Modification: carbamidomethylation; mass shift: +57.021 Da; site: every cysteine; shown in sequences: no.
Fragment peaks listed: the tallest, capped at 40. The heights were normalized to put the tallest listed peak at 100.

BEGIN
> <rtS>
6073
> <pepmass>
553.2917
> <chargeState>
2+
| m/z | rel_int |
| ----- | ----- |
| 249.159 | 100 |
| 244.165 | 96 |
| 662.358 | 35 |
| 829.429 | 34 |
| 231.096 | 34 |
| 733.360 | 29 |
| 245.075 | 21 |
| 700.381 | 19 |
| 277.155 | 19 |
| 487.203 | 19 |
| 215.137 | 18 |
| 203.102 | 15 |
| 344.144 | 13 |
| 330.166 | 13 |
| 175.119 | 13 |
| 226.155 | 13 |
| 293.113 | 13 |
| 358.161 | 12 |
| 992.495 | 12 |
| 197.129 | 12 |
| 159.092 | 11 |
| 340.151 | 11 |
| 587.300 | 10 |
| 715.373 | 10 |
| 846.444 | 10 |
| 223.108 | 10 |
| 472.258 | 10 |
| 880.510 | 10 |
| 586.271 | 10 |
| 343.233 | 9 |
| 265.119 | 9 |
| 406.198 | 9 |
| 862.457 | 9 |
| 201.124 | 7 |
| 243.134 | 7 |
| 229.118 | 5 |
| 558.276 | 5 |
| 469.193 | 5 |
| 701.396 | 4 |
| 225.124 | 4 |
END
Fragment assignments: y2 244.165; y3 343.233; y5 587.300; y6 700.381; y7 829.429; y8 992.495; b2 277.155; b3 406.198; y2-H2O 226.155; a2 249.159; VP internal 197.129; LD-CO internal 201.124; EL-CO internal 215.137; EL-H2O internal 225.124; LD internal 229.118; EL internal 243.134; DE internal 245.075; YE-CO internal 265.119; YE internal 293.113; ELD-H2O internal 340.151; DEV internal 344.144; ELD internal 358.161; ELDE internal 487.203
Best candidate: LYELDEVPK
Reliability: 0.99
Modifications: none; Elemental formula: C51H80N10O17; Error: -1.3 ppm; Backbone bonds with an ion: 6 of 8; Protein: UvrABC system protein A (uvrA, Q9HWG0); Species: Pseudomonas aeruginosa; Precursor neutral mass: 1104.569 Da

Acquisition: Taxonomy: Pseudomonas aeruginosa PAO1. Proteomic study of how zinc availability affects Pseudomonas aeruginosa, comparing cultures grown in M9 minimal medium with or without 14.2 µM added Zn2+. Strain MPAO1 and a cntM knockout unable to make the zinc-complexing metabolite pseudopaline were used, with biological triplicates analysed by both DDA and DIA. Experimental condition: material: cells; medium: M9 minimal medium; time: 16 h (mid-log phase). Cleavage enzyme: trypsin. Instrument used: Q Exactive.